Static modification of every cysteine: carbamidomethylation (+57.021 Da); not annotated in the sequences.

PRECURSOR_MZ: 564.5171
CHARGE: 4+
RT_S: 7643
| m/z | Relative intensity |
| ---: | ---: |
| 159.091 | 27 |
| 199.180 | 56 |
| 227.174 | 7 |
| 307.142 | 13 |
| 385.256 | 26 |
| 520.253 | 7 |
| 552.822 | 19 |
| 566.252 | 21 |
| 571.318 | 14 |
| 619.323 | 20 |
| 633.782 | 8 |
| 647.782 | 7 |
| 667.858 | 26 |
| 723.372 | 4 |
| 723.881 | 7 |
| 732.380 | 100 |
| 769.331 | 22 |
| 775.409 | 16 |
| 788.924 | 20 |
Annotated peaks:
  307.142 y2 +CK
  520.253 y4 +NV
  619.323 y5 +V
  775.409 y7 +GV
  566.252 b10 2+
  647.782 b11 2+ +Y
  769.331 b13 2+ +WG
  159.091 imm(W)
Sequences that fit: {"RSPTFTHGSCYWGVVNVCK": "fairly confident"}
Mods: only the fixed ones | Elemental formula: C99H147N29O28S2 | Precursor error: -0.8 ppm | Bond coverage: 7 of 18 | Protein: Uncharacterized protein (PP_5641, A0A140FWJ4) | Protein positions: 36-54 | Species: Pseudomonas putida | Residues whose order the peaks leave open: R1-C10, N16-V17, C18-K19

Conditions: The sample derives from Pseudomonas putida KT2440. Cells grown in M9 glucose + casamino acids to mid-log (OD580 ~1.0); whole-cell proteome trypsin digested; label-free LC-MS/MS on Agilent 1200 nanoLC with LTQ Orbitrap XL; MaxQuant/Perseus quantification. Recorded for this sample: strain: PaW85 (KT2440 isogenic); material: whole cells; genotype: rluA deletion; medium: M9 glucose + casamino acids; time: mid-log phase. Protein digestion was performed with trypsin. MS/MS acquired on LTQ Orbitrap XL.